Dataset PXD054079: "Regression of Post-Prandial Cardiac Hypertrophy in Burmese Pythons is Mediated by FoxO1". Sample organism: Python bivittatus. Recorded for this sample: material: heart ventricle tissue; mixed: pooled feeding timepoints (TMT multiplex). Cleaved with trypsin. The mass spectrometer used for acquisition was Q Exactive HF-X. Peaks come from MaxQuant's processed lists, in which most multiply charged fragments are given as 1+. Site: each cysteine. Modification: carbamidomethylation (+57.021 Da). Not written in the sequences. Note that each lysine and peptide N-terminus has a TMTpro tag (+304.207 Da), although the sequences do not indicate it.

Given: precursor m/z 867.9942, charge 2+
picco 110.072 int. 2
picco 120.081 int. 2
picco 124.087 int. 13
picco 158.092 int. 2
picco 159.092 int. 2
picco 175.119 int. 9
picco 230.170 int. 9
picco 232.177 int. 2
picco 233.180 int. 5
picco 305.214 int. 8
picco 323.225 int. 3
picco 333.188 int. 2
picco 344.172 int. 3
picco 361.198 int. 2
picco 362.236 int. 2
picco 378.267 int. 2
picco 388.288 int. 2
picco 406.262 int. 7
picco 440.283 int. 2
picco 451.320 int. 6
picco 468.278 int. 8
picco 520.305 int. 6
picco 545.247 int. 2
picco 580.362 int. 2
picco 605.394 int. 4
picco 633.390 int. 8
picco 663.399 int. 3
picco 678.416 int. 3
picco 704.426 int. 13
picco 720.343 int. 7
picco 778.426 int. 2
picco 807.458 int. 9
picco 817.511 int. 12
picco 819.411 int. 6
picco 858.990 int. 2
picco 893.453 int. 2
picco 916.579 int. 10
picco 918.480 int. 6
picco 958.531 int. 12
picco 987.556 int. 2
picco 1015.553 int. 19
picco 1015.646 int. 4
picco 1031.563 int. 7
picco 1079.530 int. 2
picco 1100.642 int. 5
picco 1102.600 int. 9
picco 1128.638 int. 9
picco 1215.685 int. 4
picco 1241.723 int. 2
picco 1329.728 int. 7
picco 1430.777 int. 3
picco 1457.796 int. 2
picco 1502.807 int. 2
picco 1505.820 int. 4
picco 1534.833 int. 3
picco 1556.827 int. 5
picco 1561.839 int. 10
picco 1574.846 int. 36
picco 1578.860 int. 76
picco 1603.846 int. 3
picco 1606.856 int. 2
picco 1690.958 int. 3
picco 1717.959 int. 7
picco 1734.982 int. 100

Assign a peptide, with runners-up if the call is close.
TNLALVVGTNSWR, confident

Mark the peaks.
y1-NH3 158.092, W immonium 159.092, y1 175.119, cleaved tag 305.214, y2-NH3 344.172, y2 361.198, a1 378.267, b1 406.262, b2 520.305, y4-NH3 545.247, a3 605.394, b3 633.390, b4 704.426, y6 720.343, b5 817.511, y7 819.411, precursor-H2O^2+ 858.990, b6 916.579, y8 918.480, b7 1015.646, y9 1031.563, y10 1102.600, y11 1215.685, y12 1329.728, precursor 1734.982

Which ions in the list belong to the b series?
b1, b2, b3, b4, b5, b6 and b7.

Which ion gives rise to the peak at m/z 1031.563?
m/z 1031.563 represents y9, namely the last 9 residues (LVVGTNSWR), charge 1+.

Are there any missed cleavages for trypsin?
None present.